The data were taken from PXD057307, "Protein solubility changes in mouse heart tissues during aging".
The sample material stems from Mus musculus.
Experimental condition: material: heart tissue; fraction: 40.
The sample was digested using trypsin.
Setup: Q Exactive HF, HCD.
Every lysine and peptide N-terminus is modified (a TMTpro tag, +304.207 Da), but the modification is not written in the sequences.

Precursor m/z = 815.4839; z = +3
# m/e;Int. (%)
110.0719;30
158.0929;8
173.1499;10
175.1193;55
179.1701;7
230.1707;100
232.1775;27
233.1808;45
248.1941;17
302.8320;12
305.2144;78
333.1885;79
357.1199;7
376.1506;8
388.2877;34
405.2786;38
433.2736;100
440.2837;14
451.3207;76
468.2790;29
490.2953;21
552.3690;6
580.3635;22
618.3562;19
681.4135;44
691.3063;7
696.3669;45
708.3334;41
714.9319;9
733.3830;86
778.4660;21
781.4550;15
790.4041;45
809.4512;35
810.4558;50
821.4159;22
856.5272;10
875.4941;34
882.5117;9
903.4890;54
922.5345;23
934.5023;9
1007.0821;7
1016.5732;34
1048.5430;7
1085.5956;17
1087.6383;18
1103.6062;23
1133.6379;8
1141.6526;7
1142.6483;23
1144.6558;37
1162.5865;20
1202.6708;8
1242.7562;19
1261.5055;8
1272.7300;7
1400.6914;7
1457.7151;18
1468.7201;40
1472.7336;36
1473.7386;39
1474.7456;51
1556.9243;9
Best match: QGQDGLLSVKETEK [very strong, 99%]
Modified residues: only the fixed ones; Molecular formula: C88[13C]21H185N21[15N]6O34; Calculated monoisotopic mass: 2443.4104 Da; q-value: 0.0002; Source protein: Endoplasmic reticulum resident protein 29 (Erp29, P57759); Location: 185-198; Measured neutral mass: 2443.430 Da; Residues the ladder does not order: none
Fragment assignments: 305.21 cleaved tag | 405.28 a1+ | 433.27 b1+ | 451.32 y1+ | 490.30 b2+ | 580.36 y2+ | 618.36 b3+ | 681.41 y3+ | 714.93 y7++ | 733.38 b4+ | 790.40 b5+ | 810.46 y4+ | 856.53 y10++ | 875.49 a6+ | 882.51 b11++ | 903.49 b6+ | 1016.57 b7+ | 1085.60 b8-H2O+ | 1103.61 b8+ | 1202.67 b9+ | 1242.76 y5+